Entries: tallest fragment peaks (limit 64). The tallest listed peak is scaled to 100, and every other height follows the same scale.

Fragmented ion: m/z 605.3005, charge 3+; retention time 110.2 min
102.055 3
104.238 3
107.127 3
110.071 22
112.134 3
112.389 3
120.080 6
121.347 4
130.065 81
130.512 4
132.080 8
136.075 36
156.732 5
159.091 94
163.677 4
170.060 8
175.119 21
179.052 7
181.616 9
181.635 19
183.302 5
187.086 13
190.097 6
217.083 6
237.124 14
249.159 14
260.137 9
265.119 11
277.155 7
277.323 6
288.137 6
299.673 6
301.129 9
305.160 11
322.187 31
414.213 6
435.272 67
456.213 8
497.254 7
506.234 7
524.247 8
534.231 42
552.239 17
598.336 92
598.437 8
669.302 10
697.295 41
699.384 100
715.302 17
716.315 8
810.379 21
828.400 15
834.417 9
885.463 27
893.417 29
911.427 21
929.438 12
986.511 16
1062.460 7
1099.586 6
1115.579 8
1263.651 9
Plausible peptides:
1. EDAVHYLTWTYLFR (99%)
Mods: none
Chemical formula: C87H120N20O23
Precursor mass error: -2.1 ppm
Explained intensity: 74%
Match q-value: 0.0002
Residues the ladder does not order: E1-H5
Assigned peaks: y1 = 175.119, y2 = 322.187, y3 = 435.272, y4 = 598.336, y4²⁺ = 299.673, y5 = 699.384, y6 = 885.463, y7 = 986.511, y8 = 1099.586, b5 = 552.239, b6 = 715.302, b7 = 828.400, b8 = 929.438, y2-NH3 = 305.160, y13-NH3²⁺ = 834.417, b5-H2O = 534.231, b6-H2O = 697.295, b7-H2O = 810.379, b8-H2O = 911.427, b8-H2O²⁺ = 456.213, a1 = 102.055, a2 = 217.083, a5 = 524.247, int. TY-CO = 237.124, int. YL-CO = 249.159, int. TY = 265.119, int. YL = 277.155, int. TW = 288.137, int. HY = 301.129, int. HYL = 414.213, imm H = 110.071, imm F = 120.080, imm Y = 136.075, imm W = 159.091

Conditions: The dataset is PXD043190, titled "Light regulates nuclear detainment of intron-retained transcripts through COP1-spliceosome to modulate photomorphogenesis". Sample from Arabidopsis thaliana. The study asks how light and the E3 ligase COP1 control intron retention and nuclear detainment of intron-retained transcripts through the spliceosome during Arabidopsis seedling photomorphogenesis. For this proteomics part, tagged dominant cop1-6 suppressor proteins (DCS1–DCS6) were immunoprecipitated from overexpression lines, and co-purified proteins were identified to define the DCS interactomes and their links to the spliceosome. The sample: genotype: DCS3 overexpression (HA tag); treatment: immunoprecipitation bait DCS3 (HA tag). Digestion enzyme: trypsin. For these measurements the instrument was Orbitrap Fusion and fragmentation was done by HCD.